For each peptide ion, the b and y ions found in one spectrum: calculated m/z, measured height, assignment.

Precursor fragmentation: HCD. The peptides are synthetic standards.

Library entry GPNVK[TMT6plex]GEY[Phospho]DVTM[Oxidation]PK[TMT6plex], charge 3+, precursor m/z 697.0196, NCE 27
BEGIN PEAKS
269.124 / 30 [b3]
310.686 / 120 [y3(2+)]
361.209 / 80 [y4(2+)]
363.229 / 50 [b5(2+)]
368.193 / 30 [b4]
376.276 / 140 [y1]
473.328 / 999 [y2]
577.776 / 80 [b8(2+)]
620.364 / 180 [y3]
635.289 / 130 [b9(2+)]
684.824 / 230 [b10(2+)]
721.412 / 290 [y4]
725.451 / 100 [b5]
735.347 / 120 [b11(2+)]
808.865 / 190 [b12(2+)]
861.433 / 80 [y10(2+)]
910.967 / 50 [y11(2+)]
935.507 / 50 [y6]
967.989 / 50 [y12(2+)]
END PEAKS

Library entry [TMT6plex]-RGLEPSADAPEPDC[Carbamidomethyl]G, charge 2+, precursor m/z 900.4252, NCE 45
BEGIN PEAKS
236.070 / 989 [y2]
351.097 / 260 [y3]
386.271 / 300 [b1]
443.293 / 100 [b2]
448.150 / 470 [y4]
470.774 / 90 [b7(2+)]
528.288 / 999 [b8(2+)]
556.377 / 120 [b3]
563.806 / 70 [b9(2+)]
612.333 / 20 [b10(2+)]
674.245 / 20 [y6]
685.419 / 509 [b4]
782.472 / 10 [b5]
869.504 / 60 [b6]
940.541 / 90 [b7]
1055.568 / 819 [b8]
1126.605 / 50 [b9]
1352.701 / 10 [b11]
END PEAKS

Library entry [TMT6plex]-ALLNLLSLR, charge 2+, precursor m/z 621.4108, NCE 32
BEGIN PEAKS
175.119 / 999 [y1]
288.203 / 70 [y2]
301.207 / 559 [b1]
375.235 / 120 [y3]
414.291 / 440 [b2]
488.319 / 140 [y4]
527.375 / 340 [b3]
601.403 / 150 [y5]
641.418 / 949 [b4]
715.446 / 370 [y6]
754.502 / 999 [b5]
828.530 / 599 [y7]
867.586 / 759 [b6]
941.614 / 719 [y8]
954.619 / 699 [b7]
1067.703 / 200 [b8]
END PEAKS

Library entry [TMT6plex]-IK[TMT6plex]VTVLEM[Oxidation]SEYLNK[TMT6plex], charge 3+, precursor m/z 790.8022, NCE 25
BEGIN PEAKS
490.319 / 999 [y2]
556.894 / 500 [b6(2+)]
603.403 / 500 [y3]
621.415 / 500 [b7(2+)]
694.933 / 500 [b8(2+)]
766.466 / 500 [y4]
802.970 / 999 [b10(2+)]
884.502 / 999 [b11(2+)]
941.044 / 999 [b12(2+)]
END PEAKS

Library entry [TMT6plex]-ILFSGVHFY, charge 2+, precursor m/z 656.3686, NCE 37
BEGIN PEAKS
182.081 / 20 [y1]
329.150 / 60 [y2]
343.254 / 100 [b1]
456.338 / 110 [b2]
466.208 / 90 [y3]
492.297 / 170 [b7(2+)]
565.832 / 30 [b8(2+)]
603.407 / 90 [b3]
690.439 / 110 [b4]
747.460 / 789 [b5]
846.529 / 999 [b6]
969.483 / 10 [y8]
983.588 / 30 [b7]
END PEAKS

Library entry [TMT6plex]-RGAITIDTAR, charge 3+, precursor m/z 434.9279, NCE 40
BEGIN PEAKS
175.119 / 999 [y1]
193.639 / 50 [b1(2+)]
222.150 / 50 [b2(2+)]
246.156 / 50 [y2]
257.669 / 50 [b3(2+)]
347.204 / 360 [y3]
364.734 / 110 [b5(2+)]
421.276 / 40 [b6(2+)]
462.231 / 230 [y4]
478.790 / 310 [b7(2+)]
514.330 / 40 [b3]
529.314 / 60 [b8(2+)]
575.315 / 120 [y5]
627.414 / 30 [b4]
676.362 / 140 [y6]
728.462 / 60 [b5]
860.484 / 20 [y8]
917.505 / 30 [y9]
956.573 / 30 [b7]
END PEAKS

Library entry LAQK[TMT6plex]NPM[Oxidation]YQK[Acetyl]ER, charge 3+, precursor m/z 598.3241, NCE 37
BEGIN PEAKS
175.119 / 220 [y1]
185.128 / 200 [b2]
304.162 / 110 [y2]
313.187 / 50 [b3]
335.726 / 90 [b4(2+)]
383.198 / 30 [y5(2+)]
392.748 / 50 [b5(2+)]
441.274 / 20 [b6(2+)]
474.267 / 330 [y3]
505.242 / 559 [y7(2+)]
514.792 / 20 [b7(2+)]
602.326 / 360 [y4]
670.445 / 180 [b4]
740.893 / 60 [y9(2+)]
765.389 / 999 [y5]
784.488 / 529 [b5]
804.922 / 40 [y10(2+)]
840.440 / 40 [y11(2+)]
912.424 / 120 [y6]
1009.477 / 210 [y7]
1123.520 / 30 [y8]
END PEAKS

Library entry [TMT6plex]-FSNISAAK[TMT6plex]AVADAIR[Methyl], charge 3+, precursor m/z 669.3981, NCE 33
BEGIN PEAKS
189.135 / 589 [y1]
373.256 / 999 [y3]
377.239 / 180 [b1]
464.271 / 60 [b2]
488.283 / 30 [y4]
543.845 / 60 [y8(2+)]
559.320 / 80 [y5]
578.314 / 130 [b3]
579.364 / 50 [y9(2+)]
614.882 / 50 [y10(2+)]
639.385 / 220 [b8(2+)]
658.388 / 240 [y6]
674.903 / 200 [b9(2+)]
691.398 / 110 [b4]
714.940 / 50 [y12(2+)]
724.437 / 100 [b10(2+)]
729.425 / 90 [y7]
759.956 / 80 [b11(2+)]
771.962 / 60 [y13(2+)]
778.430 / 50 [b5]
815.478 / 120 [y14(2+)]
817.469 / 619 [b12(2+)]
849.467 / 50 [b6]
852.988 / 260 [b13(2+)]
909.530 / 120 [b14(2+)]
920.504 / 40 [b7]
END PEAKS